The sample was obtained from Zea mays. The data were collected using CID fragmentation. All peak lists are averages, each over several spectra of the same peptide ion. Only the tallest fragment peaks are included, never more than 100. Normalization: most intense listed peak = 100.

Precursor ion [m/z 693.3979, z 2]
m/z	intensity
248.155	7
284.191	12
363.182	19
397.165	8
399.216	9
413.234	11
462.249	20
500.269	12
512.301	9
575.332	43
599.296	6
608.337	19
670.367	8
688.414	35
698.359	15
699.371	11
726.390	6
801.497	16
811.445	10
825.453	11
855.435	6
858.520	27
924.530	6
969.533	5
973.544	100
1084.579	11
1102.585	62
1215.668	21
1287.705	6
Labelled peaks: 248.155 = y2; 284.191 = b3; 363.182 = y3; 399.216 = int(N[Deamidated]GLI); 413.234 = b4; 462.249 = y4; 575.332 = y5; 608.337 = y11^2+; 670.367 = a7; 688.414 = y6; 698.359 = b7; 699.371 = b7 iso1; 801.497 = y7; 811.445 = b8; 858.520 = y8; 924.530 = b9; 973.544 = y9; 1084.579 = y10-H2O; 1102.585 = y10; 1215.668 = y11
Hits:
  VALEN[Deamidated]GLILVDTK - confident
Share of listed intensity explained: 87%
Backbone bonds with an ion: 10 of 12
Stretches of unproven order: V1-A2, T12-K13